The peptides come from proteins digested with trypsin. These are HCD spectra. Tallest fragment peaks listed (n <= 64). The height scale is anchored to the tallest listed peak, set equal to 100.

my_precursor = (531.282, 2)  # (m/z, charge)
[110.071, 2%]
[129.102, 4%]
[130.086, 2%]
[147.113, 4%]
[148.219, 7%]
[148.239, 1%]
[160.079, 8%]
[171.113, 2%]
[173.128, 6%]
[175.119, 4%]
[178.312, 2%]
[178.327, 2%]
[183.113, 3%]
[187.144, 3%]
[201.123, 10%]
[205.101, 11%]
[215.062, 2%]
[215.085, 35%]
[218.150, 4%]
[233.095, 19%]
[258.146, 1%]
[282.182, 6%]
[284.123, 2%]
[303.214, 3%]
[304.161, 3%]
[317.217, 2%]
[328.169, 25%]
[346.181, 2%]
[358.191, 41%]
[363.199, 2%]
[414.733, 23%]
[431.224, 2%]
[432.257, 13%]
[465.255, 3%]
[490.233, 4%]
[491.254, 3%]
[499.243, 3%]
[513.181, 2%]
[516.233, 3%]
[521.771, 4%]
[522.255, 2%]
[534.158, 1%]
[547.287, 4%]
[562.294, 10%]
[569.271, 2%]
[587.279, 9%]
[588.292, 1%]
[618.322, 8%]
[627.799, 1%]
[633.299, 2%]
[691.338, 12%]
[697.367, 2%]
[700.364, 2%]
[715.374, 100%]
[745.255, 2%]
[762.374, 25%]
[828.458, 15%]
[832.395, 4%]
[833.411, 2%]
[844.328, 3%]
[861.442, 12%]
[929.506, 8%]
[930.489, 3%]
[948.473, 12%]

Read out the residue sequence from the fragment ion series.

The precursor has m/z 531.282 and charge 2+, which gives a neutral mass of 1060.549 Da.

y series | from C-terminus | start H2O + H+ (19.018):
y1 175.119: +156.101 = R
y3 363.199: +188.080 = maybe G + M, or S + T; order not shown
y4 491.254: +128.055 = Q
y5 562.294: +71.040 = A
y6 691.338: +129.044 = E
y7 762.374: +71.036 = A
y8 861.442: +99.068 = V
y9 948.473: +87.031 = S
Going from the last y ion to the whole peptide (MH+): 113.08 = L/I

What the steps support is LSVAEAQ<188.080>R; they leave the rest open. Read L as L or I.

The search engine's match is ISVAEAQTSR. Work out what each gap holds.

188.080 Da is TS, whose residues add up to 188.080.
Its calculated mass is 1060.551 Da, and the precursor gives 1060.549.

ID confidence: 0.99
Peak assignments: 173.13 is a2, 175.12 is y1, 183.11 is b2-H2O, 201.12 is b2, 258.15 is int SVA, 282.18 is b3-H2O, 363.20 is y3, 431.22 is y8++, 491.25 is y4, 562.29 is y5, 691.34 is y6, 762.37 is y7, 861.44 is y8, 948.47 is y9